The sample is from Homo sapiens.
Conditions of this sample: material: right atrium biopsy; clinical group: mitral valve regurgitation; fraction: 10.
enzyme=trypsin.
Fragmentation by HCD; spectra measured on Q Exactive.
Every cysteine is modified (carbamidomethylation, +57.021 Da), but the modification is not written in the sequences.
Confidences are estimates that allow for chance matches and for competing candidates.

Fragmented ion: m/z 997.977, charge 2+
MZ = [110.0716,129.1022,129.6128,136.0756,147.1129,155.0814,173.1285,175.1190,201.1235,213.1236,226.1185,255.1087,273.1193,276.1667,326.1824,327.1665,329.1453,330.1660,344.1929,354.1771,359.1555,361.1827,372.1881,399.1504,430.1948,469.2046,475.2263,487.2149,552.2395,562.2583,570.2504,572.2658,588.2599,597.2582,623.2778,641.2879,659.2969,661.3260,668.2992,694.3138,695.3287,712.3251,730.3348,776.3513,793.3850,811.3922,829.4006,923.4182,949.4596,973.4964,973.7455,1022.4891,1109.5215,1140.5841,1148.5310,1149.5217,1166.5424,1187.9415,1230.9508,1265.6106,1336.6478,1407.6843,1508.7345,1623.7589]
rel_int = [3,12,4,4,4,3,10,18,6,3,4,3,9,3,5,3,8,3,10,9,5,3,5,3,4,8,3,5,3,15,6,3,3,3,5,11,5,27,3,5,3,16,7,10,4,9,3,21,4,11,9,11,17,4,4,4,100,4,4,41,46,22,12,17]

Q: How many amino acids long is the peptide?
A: The peptide is 21 residues long.

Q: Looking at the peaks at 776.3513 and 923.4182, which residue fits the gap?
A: The match is phenylalanine (F): gap 147.0669, residue mass 147.0684.

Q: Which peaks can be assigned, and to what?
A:
| m/z | ion |
|---|---|
| 175.1190 | y1+ |
| 361.1827 | y3+ |
| 475.2263 | y4+ |
| 562.2583 | y5+ |
| 661.3260 | y6+ |
| 776.3513 | y7+ |
| 923.4182 | y8+ |
| 1022.4891 | y9+ |
| 1109.5215 | y10+ |
| 1166.5424 | y11+ |
| 1265.6106 | y12+ |
| 1336.6478 | y13+ |
| 1407.6843 | y14+ |
| 1508.7345 | y15+ |
| 1623.7589 | y16+ |
| 273.1193 | b4+ |
| 372.1881 | b5+ |
| 487.2149 | b6+ |
| 588.2599 | b7+ |
| 659.2969 | b8+ |
| 730.3348 | b9+ |
| 829.4006 | b10+ |
| 1148.5310 | y11-H2O+ |
| 1149.5217 | y11-NH3+ |
| 255.1087 | b4-H2O+ |
| 354.1771 | b5-H2O+ |
| 469.2046 | b6-H2O+ |
| 570.2504 | b7-H2O+ |
| 641.2879 | b8-H2O+ |
| 712.3251 | b9-H2O+ |
| 811.3922 | b10-H2O+ |
| 344.1929 | a5+ |
| 329.1453 | int(GGVD) |
| 359.1555 | int(DTAA) |

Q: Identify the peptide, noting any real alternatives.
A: GTGGVDTAAVGSVFDVSNADR
Estimated confidence: 99%
Competing matches: n/a

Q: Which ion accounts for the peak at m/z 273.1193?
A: That's b4+ at m/z 273.1193, in other words the first 4 residues (GTGG), charge 1+.

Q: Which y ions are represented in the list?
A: y1, y3, y4, y5, y6, y7, y8, y9, y10, y11, y12, y13, y14, y15 and y16.

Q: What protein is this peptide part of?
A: Creatine kinase M-type (CKM, P06732), residues 321 to 341.